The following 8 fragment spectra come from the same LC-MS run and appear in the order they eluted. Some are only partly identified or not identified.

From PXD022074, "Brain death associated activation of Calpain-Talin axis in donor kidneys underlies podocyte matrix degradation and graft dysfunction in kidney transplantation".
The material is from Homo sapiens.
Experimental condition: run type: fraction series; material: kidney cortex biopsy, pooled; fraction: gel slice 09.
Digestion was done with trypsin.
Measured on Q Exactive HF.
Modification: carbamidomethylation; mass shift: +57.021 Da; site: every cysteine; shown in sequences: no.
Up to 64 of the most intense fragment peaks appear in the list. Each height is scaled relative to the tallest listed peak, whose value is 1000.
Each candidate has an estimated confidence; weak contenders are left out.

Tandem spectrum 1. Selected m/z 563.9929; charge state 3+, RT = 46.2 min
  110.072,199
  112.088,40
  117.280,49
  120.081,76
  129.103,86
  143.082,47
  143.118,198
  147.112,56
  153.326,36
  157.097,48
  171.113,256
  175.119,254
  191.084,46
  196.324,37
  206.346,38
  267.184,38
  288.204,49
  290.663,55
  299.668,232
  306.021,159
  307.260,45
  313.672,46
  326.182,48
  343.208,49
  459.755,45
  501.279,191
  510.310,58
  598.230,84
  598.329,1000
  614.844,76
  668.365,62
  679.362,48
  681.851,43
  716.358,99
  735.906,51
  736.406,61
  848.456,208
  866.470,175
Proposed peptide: not identified

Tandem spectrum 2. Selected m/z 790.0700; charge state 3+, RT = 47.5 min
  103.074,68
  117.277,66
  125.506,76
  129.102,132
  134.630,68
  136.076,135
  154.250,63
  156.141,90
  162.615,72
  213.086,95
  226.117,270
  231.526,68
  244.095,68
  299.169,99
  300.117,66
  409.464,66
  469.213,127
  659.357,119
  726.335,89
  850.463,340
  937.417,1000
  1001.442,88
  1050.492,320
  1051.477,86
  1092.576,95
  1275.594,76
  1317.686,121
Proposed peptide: YYRQNPDIPQLEPSDYLKK with an M+1 precursor
Est. probability: 60%
Assignments:
937.42	b7
850.46	y7
1050.49	b8
226.12	int PQ
136.08	Imm-Y
129.10	y1-H2O
469.21	b7^2
1317.69	y11
659.36	y11^2
1092.58	y9
213.09	int PD
1275.59	b10
300.12	int PSD

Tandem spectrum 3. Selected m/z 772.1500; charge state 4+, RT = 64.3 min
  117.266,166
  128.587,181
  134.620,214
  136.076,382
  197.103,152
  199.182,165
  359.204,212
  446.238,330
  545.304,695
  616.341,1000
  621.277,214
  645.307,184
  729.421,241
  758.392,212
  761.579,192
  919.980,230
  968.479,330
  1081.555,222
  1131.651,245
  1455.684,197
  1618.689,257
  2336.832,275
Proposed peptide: RSALYYVDLIGGKCELLSDDSLAVSSPR with an M+1 precursor
Est. probability: 90%
Formula: C134H218N36O45S; Matched intensity: 58%; Cleavages seen: 8 of 27; Species: Homo sapiens
Assignments:
616.34	y6
545.30	y5
136.08	Imm-Y
446.24	y4
968.48	b8
729.42	y7
919.98	b16^2
1081.56	b9
359.20	y3

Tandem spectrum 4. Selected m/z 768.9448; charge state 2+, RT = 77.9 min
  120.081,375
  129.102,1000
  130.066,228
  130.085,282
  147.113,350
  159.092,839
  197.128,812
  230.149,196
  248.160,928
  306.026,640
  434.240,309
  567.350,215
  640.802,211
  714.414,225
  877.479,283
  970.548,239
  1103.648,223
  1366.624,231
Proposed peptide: [Delta:H(2)C(2)]-LGLKEFYILWTK
Est. probability: 80%
Assignments:
129.10	y1-H2O
248.16	y2
159.09	Imm-W
197.13	b2
120.08	Imm-F
147.11	y1
434.24	y3
877.48	b7
130.09	y1-NH3
970.55	y7
714.41	b6
1103.65	b9
567.35	b5
230.15	y2-H2O

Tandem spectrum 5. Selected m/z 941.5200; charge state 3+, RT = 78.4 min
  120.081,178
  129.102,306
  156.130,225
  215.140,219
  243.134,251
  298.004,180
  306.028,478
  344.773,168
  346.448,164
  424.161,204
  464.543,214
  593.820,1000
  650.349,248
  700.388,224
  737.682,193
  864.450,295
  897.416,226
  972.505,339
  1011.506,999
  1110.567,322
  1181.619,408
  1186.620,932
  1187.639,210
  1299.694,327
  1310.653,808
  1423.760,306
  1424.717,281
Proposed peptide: LTSSVKELGGVDLVIEAVFEEMSLKK with an M+1 precursor
Est. probability: 90%
Formula: C126H213N29O41S; Matched intensity: 65%; Cleavages seen: 9 of 25; Species: Homo sapiens
Assignments:
593.82	b12^2
1011.51	y8
1186.62	b12
1310.65	y11
1181.62	y10
1299.69	b13
1110.57	y9
1423.76	y12
129.10	y1-H2O
864.45	y7
650.35	b13^2
215.14	b2
120.08	Imm-F

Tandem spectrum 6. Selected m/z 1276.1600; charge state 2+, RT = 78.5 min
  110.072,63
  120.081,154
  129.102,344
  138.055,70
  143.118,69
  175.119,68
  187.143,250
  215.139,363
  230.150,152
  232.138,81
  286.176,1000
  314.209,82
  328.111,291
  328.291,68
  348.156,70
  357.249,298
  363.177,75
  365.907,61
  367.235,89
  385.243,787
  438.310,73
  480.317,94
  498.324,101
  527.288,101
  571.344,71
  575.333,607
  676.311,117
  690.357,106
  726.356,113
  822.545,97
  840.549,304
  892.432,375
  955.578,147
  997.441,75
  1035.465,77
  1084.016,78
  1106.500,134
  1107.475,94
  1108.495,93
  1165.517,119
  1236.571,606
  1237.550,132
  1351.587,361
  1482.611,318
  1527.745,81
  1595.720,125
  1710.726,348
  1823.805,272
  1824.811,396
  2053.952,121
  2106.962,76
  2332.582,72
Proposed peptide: TLAVITKLDLMDAGTDAMDVLMGR with an M+1 precursor
Est. probability: 99%
Formula: C108H188N28O36S3; Matched intensity: 75%; Cleavages seen: 18 of 23; Species: Homo sapiens
Assignments:
286.18	b3
385.24	b4
575.33	y5
1236.57	y12
1824.81	y17 13C
892.43	y8
215.14	b2
1351.59	y13
1710.73	y16
1482.61	y14
840.55	b8
357.25	a4
1823.81	y17
187.14	a2
230.15	int TK
955.58	b9
1595.72	y15
1165.52	y11
676.31	y13^2
690.36	y6
498.32	b5
822.55	b8-H2O
480.32	b5-H2O
1108.50	y10
367.24	b4-H2O
232.14	y2
363.18	y3
175.12	y1

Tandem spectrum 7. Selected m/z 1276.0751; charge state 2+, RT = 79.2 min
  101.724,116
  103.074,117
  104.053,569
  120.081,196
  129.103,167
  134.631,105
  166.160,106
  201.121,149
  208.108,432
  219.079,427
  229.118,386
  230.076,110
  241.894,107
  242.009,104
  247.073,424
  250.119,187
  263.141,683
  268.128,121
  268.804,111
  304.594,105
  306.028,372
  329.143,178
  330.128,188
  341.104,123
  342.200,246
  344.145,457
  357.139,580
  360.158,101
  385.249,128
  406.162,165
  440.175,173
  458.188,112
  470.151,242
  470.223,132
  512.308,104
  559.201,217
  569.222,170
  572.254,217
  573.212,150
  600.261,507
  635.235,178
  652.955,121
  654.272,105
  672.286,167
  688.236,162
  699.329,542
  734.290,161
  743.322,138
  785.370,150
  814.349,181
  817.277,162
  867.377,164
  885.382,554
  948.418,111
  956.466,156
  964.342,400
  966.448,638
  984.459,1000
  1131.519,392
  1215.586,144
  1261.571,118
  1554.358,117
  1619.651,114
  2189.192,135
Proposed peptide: [Acetyl]-DKPSGDTAAVFEEGGDVDDLLDMI
Est. probability: 40%
Assignments:
984.46	b10
263.14	y2
966.45	b10-H2O
357.14	int PSGD
104.05	Imm-M
885.38	b9
344.15	int DDL
1131.52	b11
342.20	int DLL
120.08	Imm-F
330.13	int DVD
814.35	b8
329.14	int GGDV
867.38	b9-H2O
956.47	a10
743.32	b7
470.22	b4
268.13	b2-H2O
458.19	int PSGDT
230.08	int GGD
360.16	y3-H2O

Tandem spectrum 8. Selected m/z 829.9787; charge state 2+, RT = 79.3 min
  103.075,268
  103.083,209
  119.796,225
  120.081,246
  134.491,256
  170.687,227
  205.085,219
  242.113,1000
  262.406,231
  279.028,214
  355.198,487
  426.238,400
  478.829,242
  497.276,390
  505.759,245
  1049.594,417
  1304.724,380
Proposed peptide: [Acetyl]-AQLAAITLIIGTFER
Est. probability: 40%
Assignments:
242.11	b2
355.20	b3
1049.59	y9
426.24	b4
497.28	b5
120.08	Imm-F